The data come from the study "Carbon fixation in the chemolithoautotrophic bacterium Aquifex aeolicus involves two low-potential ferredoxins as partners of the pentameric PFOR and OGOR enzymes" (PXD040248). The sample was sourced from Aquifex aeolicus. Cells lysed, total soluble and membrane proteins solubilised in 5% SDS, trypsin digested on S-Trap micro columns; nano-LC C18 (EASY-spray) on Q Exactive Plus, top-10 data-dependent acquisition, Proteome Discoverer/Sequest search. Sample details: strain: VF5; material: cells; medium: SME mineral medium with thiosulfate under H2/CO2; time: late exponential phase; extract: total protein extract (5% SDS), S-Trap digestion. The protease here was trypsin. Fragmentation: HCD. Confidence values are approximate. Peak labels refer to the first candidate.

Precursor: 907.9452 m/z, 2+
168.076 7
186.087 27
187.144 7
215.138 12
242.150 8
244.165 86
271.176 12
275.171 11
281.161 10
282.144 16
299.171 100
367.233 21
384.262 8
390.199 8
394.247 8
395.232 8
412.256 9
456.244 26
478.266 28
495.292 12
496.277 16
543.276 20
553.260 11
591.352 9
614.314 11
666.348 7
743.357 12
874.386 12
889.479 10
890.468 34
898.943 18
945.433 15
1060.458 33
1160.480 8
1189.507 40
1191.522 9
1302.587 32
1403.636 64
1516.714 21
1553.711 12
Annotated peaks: 244.165 -> y(2); 456.244 -> y(4); 543.276 -> y(5); 614.314 -> y(6); 743.357 -> y(7); 945.433 -> y(9); 1060.458 -> y(10); 1189.507 -> y(11); 1302.587 -> y(12); 1403.636 -> y(13); 1516.714 -> y(14); 186.087 -> b(2); 299.171 -> b(3); 412.256 -> b(4); 168.076 -> b(2)-H2O; 281.161 -> b(3)-H2O; 282.144 -> b(3)-NH3; 394.247 -> b(4)-H2O; 395.232 -> b(4)-NH3; 495.292 -> b(5)-H2O; 496.277 -> b(5)-NH3; 1553.711 -> b(15)-H2O; 271.176 -> a(3); 384.262 -> a(4); 898.943 -> precursor-H2O++; 187.144 -> int IT-CO; 215.138 -> int IT
Call: QGLITLEDAMEASPDPK
Estimated confidence: near certain
Modifications: none | Formula: C77H127N19O29S | Calculated monoisotopic mass: 1813.8768 Da | Mass error: -0.5 ppm | Matched intensity: 78% | Cleavages seen: 12 of 16 | Protein match: Twitching motility protein PilT (pilT, O66950) | Position in protein: 340-356 | Taxon: Aquifex aeolicus